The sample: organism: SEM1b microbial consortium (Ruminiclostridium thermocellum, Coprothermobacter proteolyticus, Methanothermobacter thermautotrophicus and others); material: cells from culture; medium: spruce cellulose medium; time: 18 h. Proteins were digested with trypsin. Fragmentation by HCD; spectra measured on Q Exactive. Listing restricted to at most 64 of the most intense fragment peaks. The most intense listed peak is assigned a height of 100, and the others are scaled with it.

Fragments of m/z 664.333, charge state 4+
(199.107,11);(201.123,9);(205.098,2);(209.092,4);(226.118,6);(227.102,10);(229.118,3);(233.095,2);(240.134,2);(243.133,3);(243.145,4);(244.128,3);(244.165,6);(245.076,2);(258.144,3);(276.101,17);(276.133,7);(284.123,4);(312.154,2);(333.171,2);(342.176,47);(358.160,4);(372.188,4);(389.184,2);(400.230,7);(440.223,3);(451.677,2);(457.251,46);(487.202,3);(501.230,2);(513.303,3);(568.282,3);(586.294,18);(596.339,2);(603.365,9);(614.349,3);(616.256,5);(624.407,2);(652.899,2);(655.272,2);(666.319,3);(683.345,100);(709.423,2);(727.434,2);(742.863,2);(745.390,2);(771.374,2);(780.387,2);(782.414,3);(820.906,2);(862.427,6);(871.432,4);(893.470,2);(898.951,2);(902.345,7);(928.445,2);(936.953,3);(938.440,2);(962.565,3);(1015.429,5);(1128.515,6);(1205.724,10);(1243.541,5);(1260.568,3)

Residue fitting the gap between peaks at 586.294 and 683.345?
The separation is 97.051, consistent with proline (P) at residue mass 97.053.

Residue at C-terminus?
The residue is arginine (R).

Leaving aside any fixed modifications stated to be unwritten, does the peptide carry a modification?
Yes. Present: deamidation on N5.

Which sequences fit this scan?
NKEEN(+0.98)GNDLIDKIGVTMVPEGPAGR
Est. probability: 95%

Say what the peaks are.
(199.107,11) int(PE-CO);(201.123,9) int(VT);(205.098,2) int(TM-CO);(209.092,4) int(PE-H2O);(226.118,6) b2-NH3;(227.102,10) int(PE);(229.118,3) int(DL);(233.095,2) int(TM);(240.134,2) int(KE-H2O);(243.133,3) none;(243.145,4) b2;(244.128,3) int(DK);(244.165,6) none;(245.076,2) int(EN(+0.98));(258.144,3) int(KE);(276.101,17) none;(276.133,7) none;(284.123,4) int(PEG);(312.154,2) none;(333.171,2) y7-H2O^2;(342.176,47) y7^2;(358.160,4) none;(372.188,4) b3;(389.184,2) int(GVTM);(400.230,7) y4;(440.223,3) y5-NH3;(451.677,2) b8^2;(457.251,46) y5;(487.202,3) none;(501.230,2) b4;(513.303,3) none;(568.282,3) y6-H2O;(586.294,18) y6;(596.339,2) none;(603.365,9) none;(614.349,3) none;(616.256,5) b5;(624.407,2) none;(652.899,2) none;(655.272,2) b6-H2O;(666.319,3) y7-NH3;(683.345,100) y7;(709.423,2) none;(727.434,2) none;(742.863,2) b13^2;(745.390,2) none;(771.374,2) b14^2;(780.387,2) none;(782.414,3) y8;(820.906,2) b15^2;(862.427,6) b16-H2O^2;(871.432,4) b16^2;(893.470,2) none;(898.951,2) none;(902.345,7) b8;(928.445,2) b17-NH3^2;(936.953,3) b17^2;(938.440,2) none;(962.565,3) none;(1015.429,5) b9;(1128.515,6) b10;(1205.724,10) none;(1243.541,5) b11;(1260.568,3) none

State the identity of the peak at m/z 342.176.
You are looking at y7^2 at m/z 342.176, which corresponds to the last 7 residues (PEGPAGR), charge 2+.